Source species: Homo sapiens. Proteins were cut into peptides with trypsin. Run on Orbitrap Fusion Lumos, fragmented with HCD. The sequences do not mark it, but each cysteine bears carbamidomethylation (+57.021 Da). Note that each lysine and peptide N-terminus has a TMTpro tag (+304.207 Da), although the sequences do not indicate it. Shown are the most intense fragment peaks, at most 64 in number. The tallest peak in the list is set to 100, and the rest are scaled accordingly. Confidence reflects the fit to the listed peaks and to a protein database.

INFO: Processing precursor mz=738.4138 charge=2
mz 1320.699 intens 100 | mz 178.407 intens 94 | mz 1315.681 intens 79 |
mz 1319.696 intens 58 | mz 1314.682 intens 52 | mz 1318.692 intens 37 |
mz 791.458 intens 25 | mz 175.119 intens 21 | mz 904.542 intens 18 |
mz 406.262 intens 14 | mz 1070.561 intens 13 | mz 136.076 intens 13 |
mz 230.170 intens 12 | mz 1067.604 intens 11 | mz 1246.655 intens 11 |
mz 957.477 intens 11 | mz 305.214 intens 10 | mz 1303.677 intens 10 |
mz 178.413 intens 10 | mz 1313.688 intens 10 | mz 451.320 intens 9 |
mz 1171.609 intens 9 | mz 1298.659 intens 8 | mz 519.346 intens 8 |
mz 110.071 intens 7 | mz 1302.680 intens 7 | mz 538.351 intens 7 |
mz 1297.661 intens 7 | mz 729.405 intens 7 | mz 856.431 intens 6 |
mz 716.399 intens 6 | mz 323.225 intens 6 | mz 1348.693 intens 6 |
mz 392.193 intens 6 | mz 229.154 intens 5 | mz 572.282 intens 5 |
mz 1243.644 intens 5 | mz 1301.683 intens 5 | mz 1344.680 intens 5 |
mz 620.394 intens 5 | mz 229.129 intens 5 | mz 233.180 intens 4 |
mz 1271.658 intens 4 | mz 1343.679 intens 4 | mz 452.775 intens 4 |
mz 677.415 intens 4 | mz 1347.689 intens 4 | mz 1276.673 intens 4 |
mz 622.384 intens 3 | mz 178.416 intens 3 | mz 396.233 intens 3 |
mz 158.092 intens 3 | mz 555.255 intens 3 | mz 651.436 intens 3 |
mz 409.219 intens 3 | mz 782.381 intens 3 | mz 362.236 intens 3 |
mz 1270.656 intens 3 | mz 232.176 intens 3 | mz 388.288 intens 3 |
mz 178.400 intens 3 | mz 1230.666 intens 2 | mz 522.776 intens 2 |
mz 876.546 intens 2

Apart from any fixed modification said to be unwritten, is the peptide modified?
None to report.

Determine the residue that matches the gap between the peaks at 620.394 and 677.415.
The residue matching the gap of 57.021 is glycine (G), residue mass 57.021.

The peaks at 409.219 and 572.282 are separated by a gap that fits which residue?
Observed difference: 163.063. Matching residue: tyrosine (Y). Residue mass: 163.063.

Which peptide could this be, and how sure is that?
TITGNIYYAR
Posterior probability: 99%

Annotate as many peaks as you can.
175.119 → y1
409.219 → y3
572.282 → y4
856.431 → y7
957.477 → y8
1070.561 → y9
406.262 → b1
519.346 → b2
620.394 → b3
677.415 → b4
791.458 → b5
904.542 → b6
1067.604 → b7
1230.666 → b8
158.092 → y1-17
229.129 → y2-17
392.193 → y3-17
555.255 → y4-17
782.381 → y6-17
876.546 → a6
729.405 → precursor-18(2+)
136.076 → imm(Y)
305.214 → tag ion

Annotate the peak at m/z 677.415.
Peak m/z 677.415 -> b4: the first 4 residues (TITG), charge 1+.

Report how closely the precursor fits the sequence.
The expected m/z is 738.4125, making the error +1.7 ppm.